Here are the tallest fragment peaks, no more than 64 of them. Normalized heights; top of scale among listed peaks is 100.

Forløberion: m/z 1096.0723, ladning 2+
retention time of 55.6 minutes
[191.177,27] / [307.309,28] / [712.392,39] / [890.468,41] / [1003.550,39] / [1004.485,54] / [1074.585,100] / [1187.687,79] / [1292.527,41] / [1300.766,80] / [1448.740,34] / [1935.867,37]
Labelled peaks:
1074.585: b9
1300.766: b11
1187.687: b10
1004.485: y9
890.468: b7
1003.550: b8
Best candidate: YKELQDIIAILGLDELSEE
Confidence in the match: good
Could also be: none
PTMs: none
Molecular formula: C98H159N21O35
Calculated mass: 2190.1307 Da
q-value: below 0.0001
From protein: ATP synthase subunit beta (atpD1, A0A0D8FYN2)
Species: Ferrimicrobium acidiphilum
Observed mass: 2190.130 Da
Specificity: one end was not made by the enzyme
Residues whose order the peaks leave open: Y1-I7, G12-E19

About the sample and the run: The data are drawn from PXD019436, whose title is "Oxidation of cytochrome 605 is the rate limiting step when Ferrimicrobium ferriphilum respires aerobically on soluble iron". organism=Ferrimicrobium acidiphilum DSM 19497. The sample: strain: DSM 19497; material: cells. Proteolytic enzyme: trypsin. The peptide ions were fragmented by HCD; the mass spectrometer was Orbitrap Fusion.